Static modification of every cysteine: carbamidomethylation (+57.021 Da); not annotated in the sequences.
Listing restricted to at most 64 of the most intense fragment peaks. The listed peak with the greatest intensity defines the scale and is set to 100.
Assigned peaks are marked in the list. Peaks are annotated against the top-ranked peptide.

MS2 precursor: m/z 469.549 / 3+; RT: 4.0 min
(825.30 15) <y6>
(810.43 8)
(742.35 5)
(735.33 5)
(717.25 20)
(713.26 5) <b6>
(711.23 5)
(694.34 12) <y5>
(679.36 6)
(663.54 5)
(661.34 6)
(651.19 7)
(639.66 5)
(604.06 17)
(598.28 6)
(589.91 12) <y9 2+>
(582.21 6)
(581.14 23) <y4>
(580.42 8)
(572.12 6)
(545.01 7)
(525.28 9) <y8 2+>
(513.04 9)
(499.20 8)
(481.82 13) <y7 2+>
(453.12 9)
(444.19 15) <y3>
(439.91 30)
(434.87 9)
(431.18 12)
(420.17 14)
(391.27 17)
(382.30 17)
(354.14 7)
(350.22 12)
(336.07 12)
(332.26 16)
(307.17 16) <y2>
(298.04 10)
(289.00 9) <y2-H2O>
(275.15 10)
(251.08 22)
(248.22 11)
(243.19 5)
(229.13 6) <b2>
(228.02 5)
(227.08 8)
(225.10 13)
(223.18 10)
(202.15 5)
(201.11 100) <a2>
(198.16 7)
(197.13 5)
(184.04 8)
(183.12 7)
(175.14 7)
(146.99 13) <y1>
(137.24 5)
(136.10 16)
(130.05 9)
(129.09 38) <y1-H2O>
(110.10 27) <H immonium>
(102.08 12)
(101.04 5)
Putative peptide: DLESHMIHHCK
Reliability: near certain
Monoisotopic mass: 1405.6231 Da | Matched intensity: 40% | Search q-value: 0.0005 | Neutral mass: 1405.625 Da | Residues the ladder does not order: D1-L2

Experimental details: The protease used was trypsin. Mass spectrometer used: Orbitrap Fusion Lumos. Fragment masses are of low resolution, good to about 0.5 m/z.